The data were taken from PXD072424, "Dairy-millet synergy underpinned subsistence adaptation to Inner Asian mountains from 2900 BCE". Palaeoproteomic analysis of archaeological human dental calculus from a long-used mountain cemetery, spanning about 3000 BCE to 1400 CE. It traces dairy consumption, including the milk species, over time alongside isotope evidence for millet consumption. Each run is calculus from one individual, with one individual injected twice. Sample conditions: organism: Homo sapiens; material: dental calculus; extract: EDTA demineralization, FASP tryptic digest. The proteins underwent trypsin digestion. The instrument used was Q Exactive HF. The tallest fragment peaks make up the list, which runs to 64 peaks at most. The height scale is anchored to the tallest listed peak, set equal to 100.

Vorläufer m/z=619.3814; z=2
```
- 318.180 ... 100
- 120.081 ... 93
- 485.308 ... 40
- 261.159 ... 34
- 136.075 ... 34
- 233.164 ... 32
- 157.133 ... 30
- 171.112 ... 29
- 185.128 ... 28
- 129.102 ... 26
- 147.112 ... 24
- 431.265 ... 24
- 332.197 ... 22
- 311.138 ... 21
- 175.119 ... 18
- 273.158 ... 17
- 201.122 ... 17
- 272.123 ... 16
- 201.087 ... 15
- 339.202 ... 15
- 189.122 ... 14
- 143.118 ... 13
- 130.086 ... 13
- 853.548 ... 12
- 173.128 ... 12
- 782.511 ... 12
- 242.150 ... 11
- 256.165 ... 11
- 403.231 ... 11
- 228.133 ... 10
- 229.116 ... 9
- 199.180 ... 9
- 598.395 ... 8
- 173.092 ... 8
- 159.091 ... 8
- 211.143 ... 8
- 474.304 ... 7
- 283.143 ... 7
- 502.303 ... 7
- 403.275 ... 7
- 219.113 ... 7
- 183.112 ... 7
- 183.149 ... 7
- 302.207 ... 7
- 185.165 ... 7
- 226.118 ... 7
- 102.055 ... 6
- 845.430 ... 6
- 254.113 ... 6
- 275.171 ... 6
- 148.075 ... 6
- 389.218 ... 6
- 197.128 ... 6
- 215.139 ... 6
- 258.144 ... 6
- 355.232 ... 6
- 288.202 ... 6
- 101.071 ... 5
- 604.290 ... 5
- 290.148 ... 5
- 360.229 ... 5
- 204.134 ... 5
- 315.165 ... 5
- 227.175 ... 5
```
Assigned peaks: {"y1 +K": 147.112, "y2 +Q": 275.171, "y4 +PL": 485.308, "y5 +L": 598.395, "y7 +AL": 782.511, "y8 +A": 853.548, "b2 +EA": 201.087, "b3 +A": 272.123, "y1-H2O": 129.102, "y1-NH3": 130.086, "y2-NH3": 258.144, "b3-H2O": 254.113, "a1": 102.055, "a2": 173.092, "immonium Q": 101.071}
Top candidate: EAALAALLPLQK
Posterior probability: 0.99
Also possible: nothing close
Monoisotopic mass: 1236.7442 Da; Precursor mass error: +3.3 ppm; Observed mass: 1236.748 Da; Stretches of unproven order: E1-A2, A6-L7, P9-L10